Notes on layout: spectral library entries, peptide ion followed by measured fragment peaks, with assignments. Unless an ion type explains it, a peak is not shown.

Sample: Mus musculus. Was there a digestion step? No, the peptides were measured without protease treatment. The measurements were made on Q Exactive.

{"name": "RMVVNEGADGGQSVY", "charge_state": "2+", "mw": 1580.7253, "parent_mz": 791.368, "peak_list": [[101.070, 43, "Imm-Q"], [102.055, 34, "Imm-E"], [104.053, 23, "Imm-M"], [136.075, 65, "Imm-Y"], [182.080, 19, "y1"], [387.218, 21, "b3"], [486.284, 35, "b4"], [600.327, 20, "b5"], [729.371, 31, "b6"], [786.383, 29, "b7"], [857.425, 40, "b8"], [972.454, 59, "b9"], [1086.503, 24, "b11"], [1283.574, 100, "b13-H2O"]]}
Confidence: very high, 99%

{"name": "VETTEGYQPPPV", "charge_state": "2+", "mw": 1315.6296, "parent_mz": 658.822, "peak_list": [[102.055, 8, "Imm-E"], [136.075, 24, "Imm-Y"], [167.117, 5, "int. PP-CO"], [195.112, 13, "int. PP"], [197.127, 6, "y2-H2O"], [201.123, 12, "a2"], [213.086, 6, "int. ET-H2O"], [215.138, 54, "y2"], [226.117, 10, "int. QP"], [229.117, 16, "b2"], [231.096, 5, "int. ET"], [312.190, 68, "y3"], [330.165, 4, "b3"], [349.148, 4, "int. GYQ"], [409.242, 100, "y4"], [762.324, 5, "b7-H2O"], [890.381, 5, "b8-H2O"], [908.389, 6, "b8"]]}
Confidence: very high, 99%

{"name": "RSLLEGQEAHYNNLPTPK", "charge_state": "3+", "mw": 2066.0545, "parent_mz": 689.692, "peak_list": [[102.055, 3, "Imm-E"], [110.071, 11, "Imm-H"], [129.102, 10, "y1-H2O"], [136.075, 3, "Imm-Y"], [147.112, 4, "y1"], [173.128, 2, "int. SL-CO"], [201.123, 2, "int. SL"], [226.155, 5, "y2-H2O"], [244.165, 18, "y2"], [424.255, 3, "y4-H2O"], [442.266, 3, "y4"], [470.309, 2, "b4"], [599.351, 5, "b5"], [656.374, 3, "b6"], [783.437, 2, "y7"], [784.433, 6, "b7"], [885.479, 3, "a8"], [913.471, 12, "b8"], [946.497, 7, "y8"], [956.512, 3, "a9"], [984.508, 13, "b9"], [1065.542, 3, "y9-H2O"], [1083.558, 8, "y9"], [1093.571, 7, "a10"], [1121.568, 15, "b10"], [1256.643, 3, "a11"], [1284.631, 6, "b11"], [1398.664, 9, "b12"], [1484.722, 4, "a13"], [1495.688, 6, "b13-NH3"], [1512.710, 30, "b13"], [1597.800, 10, "a14"], [1608.778, 5, "b14-NH3"], [1625.799, 25, "b14"], [1722.858, 3, "b15"], [1805.889, 8, "b16-H2O"], [1823.907, 5, "b16"], [2067.053, 100, "precursor"]]}
Confidence: very high, 99%

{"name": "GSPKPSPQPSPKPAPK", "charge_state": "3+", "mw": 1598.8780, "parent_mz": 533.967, "peak_list": [[101.070, 18, "Imm-Q"], [129.102, 100, "y1-H2O"], [145.061, 6, "b2"], [147.113, 12, "y1"], [226.155, 25, "y2-H2O"], [244.165, 12, "y2"], [412.255, 16, "y4"], [523.804, 7, "y10++"], [554.299, 9, "b6"], [637.406, 11, "y6"], [724.432, 5, "y7"], [779.399, 4, "b8"], [821.490, 37, "y8"], [1230.667, 13, "y12"]]}
Confidence: very high, 99%